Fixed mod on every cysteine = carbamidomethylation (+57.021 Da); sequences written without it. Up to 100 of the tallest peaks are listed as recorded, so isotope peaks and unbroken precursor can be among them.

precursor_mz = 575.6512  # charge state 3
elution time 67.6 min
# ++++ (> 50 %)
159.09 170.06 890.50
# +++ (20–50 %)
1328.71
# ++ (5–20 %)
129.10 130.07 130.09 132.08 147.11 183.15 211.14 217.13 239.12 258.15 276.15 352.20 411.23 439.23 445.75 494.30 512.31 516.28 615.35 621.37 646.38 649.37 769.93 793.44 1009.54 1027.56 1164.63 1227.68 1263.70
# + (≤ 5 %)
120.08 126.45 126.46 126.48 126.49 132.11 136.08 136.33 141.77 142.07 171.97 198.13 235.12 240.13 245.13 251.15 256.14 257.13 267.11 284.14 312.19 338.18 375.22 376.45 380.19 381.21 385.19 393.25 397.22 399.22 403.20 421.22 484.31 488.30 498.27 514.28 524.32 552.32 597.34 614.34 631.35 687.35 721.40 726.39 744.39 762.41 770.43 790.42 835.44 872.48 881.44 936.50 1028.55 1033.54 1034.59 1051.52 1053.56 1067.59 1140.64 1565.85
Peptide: WPITSLHPFGTLVEK
Certainty: 99%
Not ruled out: -
Modifications: none; Chemical formula: C83H125N19O21; Backbone bonds with an ion: 13 of 14; Organism: Sordaria macrospora; Residues the ladder does not order: G10-T11
Annotated peaks: 147.11 y1, 276.15 y2, 375.22 y3, 488.30 y4, 646.38 y6, 793.44 y7, 890.50 y8, 445.75 y8²⁺, 1027.56 y9, 514.28 y9²⁺, 1140.64 y10, 1227.68 y11, 614.34 y11²⁺, 1328.71 y12, 721.40 y13²⁺, 769.93 y14²⁺, 284.14 b2, 397.22 b3, 498.27 b4, 835.44 b7, 129.10 y1-H2O, 130.09 y1-NH3, 258.15 y2-H2O, 872.48 y8-H2O, 1009.54 y9-H2O, 256.14 a2, 183.15 internal-PI-CO, 211.14 internal-PI, 217.13 internal-PF-CO, 235.12 internal-HP, 245.13 internal-PF, 251.15 internal-LH, 312.19 internal-PIT, 338.18 internal-SLH, 399.22 internal-PITS, 403.20 internal-PFGT, 439.23 internal-TSLH, 512.31 internal-PITSL, 516.28 internal-PFGTL, 615.35 internal-PFGTLV, 649.37 internal-PITSLH, 159.09 imm W, 770.43 y14²⁺+i

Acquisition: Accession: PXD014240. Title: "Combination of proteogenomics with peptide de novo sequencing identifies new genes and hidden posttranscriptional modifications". The sample originates from Sordaria macrospora. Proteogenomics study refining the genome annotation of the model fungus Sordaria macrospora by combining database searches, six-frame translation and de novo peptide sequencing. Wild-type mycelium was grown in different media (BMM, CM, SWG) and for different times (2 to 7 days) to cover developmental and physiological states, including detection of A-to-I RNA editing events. Sample conditions: strain: R19027 (wild type); genotype: wild type; genome: PRJNA391581; material: mycelium; time: 7 days; medium: BMM liquid medium; method: trypsin digestion, pH 8. Protease used: trypsin.